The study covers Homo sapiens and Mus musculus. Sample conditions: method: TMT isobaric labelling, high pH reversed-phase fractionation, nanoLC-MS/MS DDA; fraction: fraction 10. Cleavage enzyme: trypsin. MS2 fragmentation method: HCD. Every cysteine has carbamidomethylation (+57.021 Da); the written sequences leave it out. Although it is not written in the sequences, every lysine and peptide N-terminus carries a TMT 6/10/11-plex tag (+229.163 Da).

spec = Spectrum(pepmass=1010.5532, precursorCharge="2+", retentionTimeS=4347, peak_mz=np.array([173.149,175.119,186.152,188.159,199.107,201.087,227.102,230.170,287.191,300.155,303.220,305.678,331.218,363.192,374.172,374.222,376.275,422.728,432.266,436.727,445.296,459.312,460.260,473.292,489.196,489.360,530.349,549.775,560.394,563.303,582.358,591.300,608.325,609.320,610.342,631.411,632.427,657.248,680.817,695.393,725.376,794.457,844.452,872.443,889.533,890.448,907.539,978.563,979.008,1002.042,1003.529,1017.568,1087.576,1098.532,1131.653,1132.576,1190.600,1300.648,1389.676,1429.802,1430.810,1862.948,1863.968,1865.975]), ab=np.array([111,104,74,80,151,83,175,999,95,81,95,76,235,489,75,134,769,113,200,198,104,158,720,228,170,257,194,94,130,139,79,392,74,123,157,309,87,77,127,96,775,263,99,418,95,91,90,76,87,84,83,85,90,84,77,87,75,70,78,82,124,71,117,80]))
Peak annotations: 230.170 tag ion, 376.275 y1, 460.260 b2, 872.443 b6-H2O, 591.300 b3, 489.360 y2, 331.218 b1, 432.266 a2, 563.303 a3, 560.394 y3, 1430.810 y12 M+1, 303.220 a1, 890.448 b6, 1132.576 b8, 1017.568 y8, 1002.042 precursor-NH3(2+), 1003.529 b7, 1429.802 y12, 300.155 int PTT, 1389.676 b11
What it could be:
  TEMPTTLEGAEAAIK [0.99]
Modifications: only the fixed ones
Elemental formula: C82[13C]8H152N18[15N]2O29S
Monoisotopic mass: 2019.0964 Da
Error: -2.2 ppm
Backbone bonds with an ion: 10 of 14
Measured neutral mass: 2019.092 Da
Stretches of unproven order: P4-T6, G9-E11